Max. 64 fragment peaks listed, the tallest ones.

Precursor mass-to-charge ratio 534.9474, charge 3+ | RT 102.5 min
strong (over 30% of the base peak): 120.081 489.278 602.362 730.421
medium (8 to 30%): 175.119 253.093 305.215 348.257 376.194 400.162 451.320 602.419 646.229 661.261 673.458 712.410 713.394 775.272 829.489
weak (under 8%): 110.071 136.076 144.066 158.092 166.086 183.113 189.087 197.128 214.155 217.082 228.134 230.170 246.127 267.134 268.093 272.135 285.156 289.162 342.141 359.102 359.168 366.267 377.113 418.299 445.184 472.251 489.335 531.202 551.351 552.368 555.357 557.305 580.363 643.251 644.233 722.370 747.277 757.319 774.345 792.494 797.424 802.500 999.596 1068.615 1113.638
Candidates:
* DTC[Carbamidomethyl]LNGLVQLLSNR (near certain)
Modified residues: carbamidomethylation on C3
Calculated monoisotopic mass: 1601.8195 Da
Precursor mass error: +0.5 ppm
Bond coverage: 12 of 13
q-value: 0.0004
Species: Rattus norvegicus
Neutral mass: 1601.820 Da
Residues the ladder does not order: D1-T2
Fragment matches: 158.092 = y1-NH3+ | 175.119 = y1+ | 189.087 = a2+ | 217.082 = b2+ | 228.134 = internal LN | 272.135 = y2-NH3+ | 285.156 = internal LNG | 289.162 = y2+ | 359.102 = b3-H2O+ | 359.168 = y3-NH3+ | 376.194 = y3+ | 377.113 = b3+ | 445.184 = internal C[Carbamidomethyl]LNG | 472.251 = y4-NH3+ | 489.278 = y4+ | 602.362 = y5+ | 643.251 = b6-H2O+ | 644.233 = b6-NH3+ | 661.261 = b6+ | 712.410 = y6-H2O+ | 713.394 = y6-NH3+ | 730.421 = y6+ | 757.319 = b7-NH3+ | 774.345 = b7+ | 829.489 = y7+ | 999.596 = y9+ | 1113.638 = y10+

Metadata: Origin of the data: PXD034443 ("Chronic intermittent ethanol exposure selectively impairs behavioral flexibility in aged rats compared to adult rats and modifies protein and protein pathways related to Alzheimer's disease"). The sample was taken from Rattus norvegicus. Recorded for this sample: material: hippocampus; time: young adult (8 weeks old at start); tmt mix: ethanol gavage and water gavage rats; fraction: 4. The protease used was trypsin. Recorded on Q Exactive HF.